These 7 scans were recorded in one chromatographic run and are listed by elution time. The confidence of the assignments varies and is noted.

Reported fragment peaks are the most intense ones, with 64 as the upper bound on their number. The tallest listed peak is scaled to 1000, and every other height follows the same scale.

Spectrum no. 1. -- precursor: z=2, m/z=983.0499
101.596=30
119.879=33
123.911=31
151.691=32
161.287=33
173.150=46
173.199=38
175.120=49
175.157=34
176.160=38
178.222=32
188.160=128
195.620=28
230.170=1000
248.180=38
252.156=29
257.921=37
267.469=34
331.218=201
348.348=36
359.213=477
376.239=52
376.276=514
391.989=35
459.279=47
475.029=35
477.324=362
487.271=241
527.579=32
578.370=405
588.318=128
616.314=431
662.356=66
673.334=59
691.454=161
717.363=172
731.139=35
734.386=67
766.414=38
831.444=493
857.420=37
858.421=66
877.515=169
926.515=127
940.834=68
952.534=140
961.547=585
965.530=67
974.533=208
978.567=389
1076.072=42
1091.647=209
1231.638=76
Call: (tmt)-EQETRITGEITTK(tmt) with an M+1 precursor, probability 90%
Mods: a TMT 6/10/11-plex tag on the N-terminus and a TMT 6/10/11-plex tag on K13
Bond coverage: 11 of 12
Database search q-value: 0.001
Identified fragments:
101.596=30 (unassigned)
119.879=33 (unassigned)
123.911=31 (unassigned)
151.691=32 (unassigned)
161.287=33 (unassigned)
173.150=46 (unassigned)
173.199=38 (unassigned)
175.120=49 (unassigned)
175.157=34 (unassigned)
176.160=38 (unassigned)
178.222=32 (unassigned)
188.160=128 (unassigned)
195.620=28 (unassigned)
230.170=1000 (whole tag)
248.180=38 (unassigned)
252.156=29 (unassigned)
257.921=37 (unassigned)
267.469=34 (unassigned)
331.218=201 (a1)
348.348=36 (unassigned)
359.213=477 (b1)
376.239=52 (unassigned)
376.276=514 (y1)
391.989=35 (unassigned)
459.279=47 (a2)
475.029=35 (unassigned)
477.324=362 (y2)
487.271=241 (b2)
527.579=32 (unassigned)
578.370=405 (y3)
588.318=128 (a3)
616.314=431 (b3)
662.356=66 (unassigned)
673.334=59 (unassigned)
691.454=161 (y4)
717.363=172 (b4)
731.139=35 (unassigned)
734.386=67 (unassigned)
766.414=38 (unassigned)
831.444=493 (unassigned)
857.420=37 (unassigned)
858.421=66 (unassigned)
877.515=169 (y6)
926.515=127 (unassigned)
940.834=68 (unassigned)
952.534=140 (unassigned)
961.547=585 (y7-NH3)
965.530=67 (unassigned)
974.533=208 (unassigned)
978.567=389 (y7)
1076.072=42 (unassigned)
1091.647=209 (y8)
1231.638=76 (unassigned)

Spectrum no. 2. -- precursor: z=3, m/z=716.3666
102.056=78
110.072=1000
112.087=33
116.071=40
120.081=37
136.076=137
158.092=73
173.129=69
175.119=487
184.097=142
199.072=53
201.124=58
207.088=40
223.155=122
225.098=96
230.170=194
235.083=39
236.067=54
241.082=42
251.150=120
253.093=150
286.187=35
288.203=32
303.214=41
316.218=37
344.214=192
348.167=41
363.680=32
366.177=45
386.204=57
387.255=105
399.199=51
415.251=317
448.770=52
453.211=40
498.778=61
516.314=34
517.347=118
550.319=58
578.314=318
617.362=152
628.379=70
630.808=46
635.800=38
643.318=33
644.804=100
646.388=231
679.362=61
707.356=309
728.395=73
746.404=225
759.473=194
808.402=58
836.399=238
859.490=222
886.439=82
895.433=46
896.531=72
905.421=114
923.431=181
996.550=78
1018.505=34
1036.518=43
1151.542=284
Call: (tmt)-NAYEESLDHLETLK(succ)R, probability 80%
Identified fragments:
102.056=78 (immonium E)
110.072=1000 (immonium H)
112.087=33 (immonium R-NH3)
116.071=40 (unassigned)
120.081=37 (unassigned)
136.076=137 (immonium Y)
158.092=73 (y1-NH3)
173.129=69 (internal SL-CO)
175.119=487 (y1)
184.097=142 (unassigned)
199.072=53 (unassigned)
201.124=58 (internal SL)
207.088=40 (unassigned)
223.155=122 (internal HL-CO)
225.098=96 (internal DH-CO)
230.170=194 (whole tag)
235.083=39 (unassigned)
236.067=54 (unassigned)
241.082=42 (unassigned)
251.150=120 (internal HL)
253.093=150 (internal DH)
286.187=35 (unassigned)
288.203=32 (unassigned)
303.214=41 (unassigned)
316.218=37 (a1)
344.214=192 (b1)
348.167=41 (unassigned)
363.680=32 (unassigned)
366.177=45 (internal LDH)
386.204=57 (y2-NH3)
387.255=105 (a2)
399.199=51 (unassigned)
415.251=317 (b2)
448.770=52 (unassigned)
453.211=40 (internal SLDH)
498.778=61 (y7++)
516.314=34 (y3)
517.347=118 (unassigned)
550.319=58 (a3)
578.314=318 (b3)
617.362=152 (y4)
628.379=70 (unassigned)
630.808=46 (unassigned)
635.800=38 (b9-H2O++)
643.318=33 (unassigned)
644.804=100 (b9++)
646.388=231 (unassigned)
679.362=61 (a4)
707.356=309 (b4)
728.395=73 (y5-H2O)
746.404=225 (y5)
759.473=194 (unassigned)
808.402=58 (a5)
836.399=238 (b5)
859.490=222 (y6)
886.439=82 (unassigned)
895.433=46 (a6)
896.531=72 (unassigned)
905.421=114 (b6-H2O)
923.431=181 (b6)
996.550=78 (y7)
1018.505=34 (b7-H2O)
1036.518=43 (b7)
1151.542=284 (b8)

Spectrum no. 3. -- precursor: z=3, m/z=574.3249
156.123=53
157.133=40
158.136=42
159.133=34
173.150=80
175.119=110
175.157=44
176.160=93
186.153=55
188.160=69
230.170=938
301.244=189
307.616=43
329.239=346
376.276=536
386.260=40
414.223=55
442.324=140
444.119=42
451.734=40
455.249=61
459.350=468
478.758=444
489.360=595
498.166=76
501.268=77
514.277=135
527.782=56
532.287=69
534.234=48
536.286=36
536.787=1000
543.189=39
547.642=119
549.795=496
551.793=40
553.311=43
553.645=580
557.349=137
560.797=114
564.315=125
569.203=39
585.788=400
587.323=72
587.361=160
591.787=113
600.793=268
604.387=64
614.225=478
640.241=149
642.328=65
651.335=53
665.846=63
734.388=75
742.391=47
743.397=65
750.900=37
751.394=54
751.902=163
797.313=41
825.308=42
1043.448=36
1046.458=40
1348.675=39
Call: (tmt)-VLDTPGPVADLK(tmt) + a calcium ion in place of two protons (+37.947 Da) (site open), probability 90%
Identified fragments:
156.123=53 (unassigned)
157.133=40 (unassigned)
158.136=42 (unassigned)
159.133=34 (unassigned)
173.150=80 (unassigned)
175.119=110 (unassigned)
175.157=44 (unassigned)
176.160=93 (unassigned)
186.153=55 (unassigned)
188.160=69 (unassigned)
230.170=938 (whole tag)
301.244=189 (a1)
307.616=43 (unassigned)
329.239=346 (b1)
376.276=536 (y1)
386.260=40 (unassigned)
414.223=55 (unassigned)
442.324=140 (b2)
444.119=42 (unassigned)
451.734=40 (unassigned)
455.249=61 (y6++)
459.350=468 (unassigned)
478.758=444 (unassigned)
489.360=595 (y2)
498.166=76 (unassigned)
501.268=77 (unassigned)
514.277=135 (unassigned)
527.782=56 (unassigned)
532.287=69 (y8++)
534.234=48 (unassigned)
536.286=36 (unassigned)
536.787=1000 (unassigned)
543.189=39 (unassigned)
547.642=119 (unassigned)
549.795=496 (unassigned)
551.793=40 (unassigned)
553.311=43 (unassigned)
553.645=580 (unassigned)
557.349=137 (b3)
560.797=114 (unassigned)
564.315=125 (unassigned)
569.203=39 (unassigned)
585.788=400 (unassigned)
587.323=72 (unassigned)
587.361=160 (unassigned)
591.787=113 (unassigned)
600.793=268 (unassigned)
604.387=64 (unassigned)
614.225=478 (unassigned)
640.241=149 (unassigned)
642.328=65 (y3)
651.335=53 (unassigned)
665.846=63 (unassigned)
734.388=75 (unassigned)
742.391=47 (unassigned)
743.397=65 (unassigned)
750.900=37 (unassigned)
751.394=54 (unassigned)
751.902=163 (unassigned)
797.313=41 (unassigned)
825.308=42 (unassigned)
1043.448=36 (unassigned)
1046.458=40 (unassigned)
1348.675=39 (unassigned)

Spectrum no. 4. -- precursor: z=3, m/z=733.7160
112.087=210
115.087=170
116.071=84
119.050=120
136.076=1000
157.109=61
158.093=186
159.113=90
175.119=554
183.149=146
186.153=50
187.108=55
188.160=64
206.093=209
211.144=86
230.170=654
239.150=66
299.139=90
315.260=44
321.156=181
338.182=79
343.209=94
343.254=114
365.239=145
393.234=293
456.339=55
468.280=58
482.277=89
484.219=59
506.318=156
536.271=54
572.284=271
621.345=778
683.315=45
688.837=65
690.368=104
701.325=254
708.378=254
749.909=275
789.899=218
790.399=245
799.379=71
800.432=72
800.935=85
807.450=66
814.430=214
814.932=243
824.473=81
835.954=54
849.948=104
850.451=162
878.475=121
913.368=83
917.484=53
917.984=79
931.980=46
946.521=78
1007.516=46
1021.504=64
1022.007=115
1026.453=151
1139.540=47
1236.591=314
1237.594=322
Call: (tmt)-YLDSVRPLLDD(-h2o)EAYYR, probability 45%; (tmt)-YLDSVRPLLD(-h2o)DEAYYR, probability 45%
Same sequence; the site is what is uncertain.
Identified fragments (first sequence):
112.087=210 (immonium R-NH3)
115.087=170 (unassigned)
116.071=84 (unassigned)
119.050=120 (unassigned)
136.076=1000 (immonium Y)
157.109=61 (y1-H2O)
158.093=186 (y1-NH3)
159.113=90 (internal SV-CO)
175.119=554 (y1)
183.149=146 (internal PL-CO)
186.153=50 (unassigned)
187.108=55 (internal SV)
188.160=64 (unassigned)
206.093=209 (unassigned)
211.144=86 (internal PL)
230.170=654 (whole tag)
239.150=66 (unassigned)
299.139=90 (unassigned)
315.260=44 (unassigned)
321.156=181 (y2-NH3)
338.182=79 (y2)
343.209=94 (internal SVR)
343.254=114 (unassigned)
365.239=145 (a1)
393.234=293 (b1)
456.339=55 (unassigned)
468.280=58 (unassigned)
482.277=89 (b6++)
484.219=59 (y3-NH3)
506.318=156 (b2)
536.271=54 (internal PLLDD(-h2o))
572.284=271 (y4)
621.345=778 (b3)
683.315=45 (y5-H2O)
688.837=65 (unassigned)
690.368=104 (b4-H2O)
701.325=254 (y5)
708.378=254 (b4)
749.909=275 (b11++)
789.899=218 (y13++)
790.399=245 (y13++ isotope)
799.379=71 (unassigned)
800.432=72 (unassigned)
800.935=85 (unassigned)
807.450=66 (b5)
814.430=214 (b12++)
814.932=243 (b12++ isotope)
824.473=81 (unassigned)
835.954=54 (unassigned)
849.948=104 (b13++)
850.451=162 (b13++ isotope)
878.475=121 (unassigned)
913.368=83 (y7)
917.484=53 (unassigned)
917.984=79 (unassigned)
931.980=46 (unassigned)
946.521=78 (b6-NH3)
1007.516=46 (unassigned)
1021.504=64 (unassigned)
1022.007=115 (unassigned)
1026.453=151 (y8)
1139.540=47 (y9)
1236.591=314 (y10)
1237.594=322 (y10 isotope)

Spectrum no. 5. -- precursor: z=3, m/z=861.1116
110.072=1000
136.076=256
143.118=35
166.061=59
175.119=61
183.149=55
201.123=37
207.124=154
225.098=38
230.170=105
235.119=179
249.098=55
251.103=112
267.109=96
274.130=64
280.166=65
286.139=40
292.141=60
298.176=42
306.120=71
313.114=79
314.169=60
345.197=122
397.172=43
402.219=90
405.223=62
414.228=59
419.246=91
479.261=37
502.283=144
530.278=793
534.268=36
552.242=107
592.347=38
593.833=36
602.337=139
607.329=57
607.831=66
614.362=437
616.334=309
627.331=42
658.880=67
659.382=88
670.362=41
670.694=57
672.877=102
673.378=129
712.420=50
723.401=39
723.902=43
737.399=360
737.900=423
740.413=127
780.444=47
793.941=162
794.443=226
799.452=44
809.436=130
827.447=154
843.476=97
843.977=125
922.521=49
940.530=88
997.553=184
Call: (tmt)-DGQPLSLGPHIEIVHEGLDYY, probability 99%
Mods: a TMT 6/10/11-plex tag on the N-terminus
Bond coverage: 13 of 20
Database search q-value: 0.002
Peptide ends: one end was not made by the enzyme
Identified fragments:
110.072=1000 (immonium H)
136.076=256 (immonium Y)
143.118=35 (unassigned)
166.061=59 (unassigned)
175.119=61 (unassigned)
183.149=55 (unassigned)
201.123=37 (internal LS)
207.124=154 (internal PH-CO)
225.098=38 (unassigned)
230.170=105 (whole tag)
235.119=179 (internal PH)
249.098=55 (internal HE-H2O)
251.103=112 (unassigned)
267.109=96 (internal HE)
274.130=64 (unassigned)
280.166=65 (internal PLS-H2O)
286.139=40 (internal GLD)
292.141=60 (internal GPH)
298.176=42 (internal PLS)
306.120=71 (unassigned)
313.114=79 (unassigned)
314.169=60 (unassigned)
345.197=122 (b1)
397.172=43 (unassigned)
402.219=90 (b2)
405.223=62 (internal LGPH)
414.228=59 (unassigned)
419.246=91 (unassigned)
479.261=37 (internal EIVH)
502.283=144 (a3)
530.278=793 (b3)
534.268=36 (unassigned)
552.242=107 (unassigned)
592.347=38 (unassigned)
593.833=36 (unassigned)
602.337=139 (unassigned)
607.329=57 (b10-H2O++)
607.831=66 (b10-H2O++ isotope)
614.362=437 (unassigned)
616.334=309 (b10++)
627.331=42 (b4)
658.880=67 (unassigned)
659.382=88 (unassigned)
670.362=41 (unassigned)
670.694=57 (unassigned)
672.877=102 (b11++)
673.378=129 (b11++ isotope)
712.420=50 (a5)
723.401=39 (unassigned)
723.902=43 (unassigned)
737.399=360 (b12++)
737.900=423 (b12++ isotope)
740.413=127 (b5)
780.444=47 (unassigned)
793.941=162 (b13++)
794.443=226 (b13++ isotope)
799.452=44 (a6)
809.436=130 (b6-H2O)
827.447=154 (b6)
843.476=97 (b14++)
843.977=125 (b14++ isotope)
922.521=49 (b7-H2O)
940.530=88 (b7)
997.553=184 (b8)

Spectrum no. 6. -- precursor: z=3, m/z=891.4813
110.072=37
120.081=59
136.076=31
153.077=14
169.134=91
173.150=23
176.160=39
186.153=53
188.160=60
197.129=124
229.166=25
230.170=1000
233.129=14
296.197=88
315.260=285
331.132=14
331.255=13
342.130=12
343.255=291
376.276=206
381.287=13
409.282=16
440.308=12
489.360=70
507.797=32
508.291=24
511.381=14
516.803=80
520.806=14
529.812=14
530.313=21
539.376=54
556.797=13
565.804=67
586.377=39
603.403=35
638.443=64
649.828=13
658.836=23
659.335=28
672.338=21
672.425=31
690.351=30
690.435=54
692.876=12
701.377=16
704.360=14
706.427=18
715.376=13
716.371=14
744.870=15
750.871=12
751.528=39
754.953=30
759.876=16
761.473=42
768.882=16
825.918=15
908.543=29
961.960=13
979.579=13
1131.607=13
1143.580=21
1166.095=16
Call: (tmt)-IPVVLPEDEGIYTAFASNIK(tmt) plus a calcium ion in place of two protons (+37.947 Da), site not determined, probability 90%
Identified fragments:
110.072=37 (unassigned)
120.081=59 (immonium F)
136.076=31 (immonium Y)
153.077=14 (unassigned)
169.134=91 (unassigned)
173.150=23 (unassigned)
176.160=39 (unassigned)
186.153=53 (unassigned)
188.160=60 (unassigned)
197.129=124 (unassigned)
229.166=25 (unassigned)
230.170=1000 (whole tag)
233.129=14 (unassigned)
296.197=88 (internal PVV)
315.260=285 (a1)
331.132=14 (unassigned)
331.255=13 (unassigned)
342.130=12 (unassigned)
343.255=291 (b1)
376.276=206 (y1)
381.287=13 (unassigned)
409.282=16 (internal PVVL)
440.308=12 (b2)
489.360=70 (y2)
507.797=32 (unassigned)
508.291=24 (unassigned)
511.381=14 (a3)
516.803=80 (unassigned)
520.806=14 (unassigned)
529.812=14 (unassigned)
530.313=21 (unassigned)
539.376=54 (b3)
556.797=13 (unassigned)
565.804=67 (unassigned)
586.377=39 (y3-NH3)
603.403=35 (y3)
638.443=64 (b4)
649.828=13 (unassigned)
658.836=23 (unassigned)
659.335=28 (unassigned)
672.338=21 (unassigned)
672.425=31 (y4-H2O)
690.351=30 (unassigned)
690.435=54 (y4)
692.876=12 (unassigned)
701.377=16 (unassigned)
704.360=14 (unassigned)
706.427=18 (unassigned)
715.376=13 (unassigned)
716.371=14 (unassigned)
744.870=15 (unassigned)
750.871=12 (unassigned)
751.528=39 (b5)
754.953=30 (unassigned)
759.876=16 (unassigned)
761.473=42 (y5)
768.882=16 (unassigned)
825.918=15 (unassigned)
908.543=29 (y6)
961.960=13 (unassigned)
979.579=13 (y7)
1131.607=13 (unassigned)
1143.580=21 (unassigned)
1166.095=16 (unassigned)

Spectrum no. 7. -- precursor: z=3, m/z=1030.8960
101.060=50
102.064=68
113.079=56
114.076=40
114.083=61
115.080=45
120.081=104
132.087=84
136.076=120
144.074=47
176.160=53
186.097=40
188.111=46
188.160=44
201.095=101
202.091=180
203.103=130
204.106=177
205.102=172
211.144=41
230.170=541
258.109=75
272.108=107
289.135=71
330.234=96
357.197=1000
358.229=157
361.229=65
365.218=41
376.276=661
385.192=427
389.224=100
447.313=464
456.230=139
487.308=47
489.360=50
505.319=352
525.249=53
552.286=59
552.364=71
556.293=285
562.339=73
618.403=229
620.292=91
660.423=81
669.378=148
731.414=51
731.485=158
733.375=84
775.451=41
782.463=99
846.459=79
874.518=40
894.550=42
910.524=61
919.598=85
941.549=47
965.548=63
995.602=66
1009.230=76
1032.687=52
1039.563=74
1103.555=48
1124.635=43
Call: (tmt)-QM(ox)DLLQEFYETTLEALK(tmt)DAK(tmt) with an M+1 precursor, probability 99%
Mods: a TMT 6/10/11-plex tag on the N-terminus, oxidation on M2, a TMT 6/10/11-plex tag on K17 and a TMT 6/10/11-plex tag on K20
Bond coverage: 11 of 19
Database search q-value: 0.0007
Identified fragments:
101.060=50 (unassigned)
102.064=68 (unassigned)
113.079=56 (unassigned)
114.076=40 (unassigned)
114.083=61 (unassigned)
115.080=45 (unassigned)
120.081=104 (immonium F)
132.087=84 (unassigned)
136.076=120 (immonium Y)
144.074=47 (unassigned)
176.160=53 (unassigned)
186.097=40 (unassigned)
188.111=46 (unassigned)
188.160=44 (unassigned)
201.095=101 (unassigned)
202.091=180 (unassigned)
203.103=130 (unassigned)
204.106=177 (unassigned)
205.102=172 (unassigned)
211.144=41 (unassigned)
230.170=541 (whole tag)
258.109=75 (unassigned)
272.108=107 (unassigned)
289.135=71 (unassigned)
330.234=96 (a1)
357.197=1000 (unassigned)
358.229=157 (b1)
361.229=65 (unassigned)
365.218=41 (unassigned)
376.276=661 (y1)
385.192=427 (unassigned)
389.224=100 (unassigned)
447.313=464 (y2)
456.230=139 (unassigned)
487.308=47 (unassigned)
489.360=50 (unassigned)
505.319=352 (unassigned)
525.249=53 (unassigned)
552.286=59 (unassigned)
552.364=71 (y6++)
556.293=285 (b3-CH4SO)
562.339=73 (y3)
618.403=229 (unassigned)
620.292=91 (b3)
660.423=81 (unassigned)
669.378=148 (b4-CH4SO)
731.414=51 (unassigned)
731.485=158 (unassigned)
733.375=84 (b4)
775.451=41 (unassigned)
782.463=99 (b5-CH4SO)
846.459=79 (b5)
874.518=40 (unassigned)
894.550=42 (unassigned)
910.524=61 (b6-CH4SO)
919.598=85 (y4)
941.549=47 (unassigned)
965.548=63 (unassigned)
995.602=66 (unassigned)
1009.230=76 (parent-CH4SO+++)
1032.687=52 (y5)
1039.563=74 (b7-CH4SO)
1103.555=48 (b7)
1124.635=43 (unassigned)

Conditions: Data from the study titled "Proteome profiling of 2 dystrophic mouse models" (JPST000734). Taxonomy: Mus musculus. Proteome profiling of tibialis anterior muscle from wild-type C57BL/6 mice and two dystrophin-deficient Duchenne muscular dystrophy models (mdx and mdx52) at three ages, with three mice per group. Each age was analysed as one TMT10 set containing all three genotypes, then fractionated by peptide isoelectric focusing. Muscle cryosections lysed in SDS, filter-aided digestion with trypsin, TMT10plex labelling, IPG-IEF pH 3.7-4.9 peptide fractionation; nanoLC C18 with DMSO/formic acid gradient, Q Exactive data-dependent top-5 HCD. Recorded for this sample: strain: C57BL/6 background; material: tibialis anterior muscle; health: mixed: healthy and Duchenne muscular dystrophy models; time: 80 weeks of age; multiplexed genotypes: wild type, mdx, mdx52 (3 mice each); fraction: IEF fraction 30. The peptides come from proteins digested with trypsin. Fragmentation by HCD; spectra measured on Q Exactive.